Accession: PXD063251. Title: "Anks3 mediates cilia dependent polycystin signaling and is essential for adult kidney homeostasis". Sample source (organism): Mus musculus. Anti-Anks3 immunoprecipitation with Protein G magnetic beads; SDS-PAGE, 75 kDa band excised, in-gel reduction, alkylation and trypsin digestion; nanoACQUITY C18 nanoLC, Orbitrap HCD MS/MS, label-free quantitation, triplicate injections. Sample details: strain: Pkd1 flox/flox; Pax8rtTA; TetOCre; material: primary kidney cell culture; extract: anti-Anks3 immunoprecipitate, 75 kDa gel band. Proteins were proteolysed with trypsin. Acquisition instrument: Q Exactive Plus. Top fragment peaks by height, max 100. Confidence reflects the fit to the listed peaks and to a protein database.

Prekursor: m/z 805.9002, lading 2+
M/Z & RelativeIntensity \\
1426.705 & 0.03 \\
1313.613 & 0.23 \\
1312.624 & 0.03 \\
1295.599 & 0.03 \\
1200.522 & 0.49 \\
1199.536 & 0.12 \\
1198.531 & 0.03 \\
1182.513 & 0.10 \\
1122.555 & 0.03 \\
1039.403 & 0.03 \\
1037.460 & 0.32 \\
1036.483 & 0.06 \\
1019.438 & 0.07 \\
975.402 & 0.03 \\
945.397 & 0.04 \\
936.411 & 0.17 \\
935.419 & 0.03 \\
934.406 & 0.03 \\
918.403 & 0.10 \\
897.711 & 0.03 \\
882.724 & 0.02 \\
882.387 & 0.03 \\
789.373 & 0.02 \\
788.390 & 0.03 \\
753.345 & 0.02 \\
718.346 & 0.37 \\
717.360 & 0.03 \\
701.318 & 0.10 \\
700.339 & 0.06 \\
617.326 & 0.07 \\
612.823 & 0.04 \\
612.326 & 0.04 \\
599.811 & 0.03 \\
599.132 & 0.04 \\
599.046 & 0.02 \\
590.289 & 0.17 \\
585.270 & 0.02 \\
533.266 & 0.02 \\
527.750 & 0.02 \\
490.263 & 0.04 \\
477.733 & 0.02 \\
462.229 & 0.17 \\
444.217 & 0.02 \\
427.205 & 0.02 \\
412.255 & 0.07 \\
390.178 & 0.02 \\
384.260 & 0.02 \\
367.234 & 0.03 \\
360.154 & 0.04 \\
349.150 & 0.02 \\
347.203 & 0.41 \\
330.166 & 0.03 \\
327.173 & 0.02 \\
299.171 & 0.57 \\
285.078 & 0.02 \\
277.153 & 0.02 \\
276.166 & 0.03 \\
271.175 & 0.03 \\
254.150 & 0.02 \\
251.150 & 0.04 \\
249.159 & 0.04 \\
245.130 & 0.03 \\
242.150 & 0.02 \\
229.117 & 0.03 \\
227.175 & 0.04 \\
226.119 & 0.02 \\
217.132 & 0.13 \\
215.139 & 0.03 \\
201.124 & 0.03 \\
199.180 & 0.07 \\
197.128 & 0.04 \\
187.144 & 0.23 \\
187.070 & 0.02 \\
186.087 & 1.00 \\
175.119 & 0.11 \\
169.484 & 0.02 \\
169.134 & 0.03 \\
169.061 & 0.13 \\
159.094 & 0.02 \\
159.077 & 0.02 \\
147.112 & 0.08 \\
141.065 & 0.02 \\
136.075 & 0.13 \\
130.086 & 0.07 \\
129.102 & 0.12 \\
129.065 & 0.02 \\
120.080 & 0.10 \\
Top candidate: GQIIYTW[+31.9898]QGANATR (90%)
Modifications: dioxidation on W7 | Chemical formula: C70H107N21O23 | Intensity explained: 46% | Bond coverage: 9 of 13 | Protein: Scinderin (Scin, Q60604) | Taxon: Mus musculus | Measured neutral mass: 1609.786 Da | Residues the ladder does not order: G1-Q2, Q8-N11
Annotated peaks:
ion	m/z
GA internal	129.065
Imm-Y	136.075
Imm-W	159.094
b2-NH3	169.061
y1	175.119
b2	186.087
II-CO internal	199.180
II internal	227.175
QI internal	242.150
IY-CO internal	249.159
a3	271.175
y2	276.166
IY internal	277.153
b3	299.171
y3	347.203
a4	384.260
b4	412.255
y4-NH3	444.217
y7-NH3	700.339
y7	717.360
y8-NH3	918.403
y8	935.419
y9-NH3	1019.438
y9	1036.483
y10-NH3	1182.513
y10	1199.536
y11-NH3	1295.599
y11	1312.624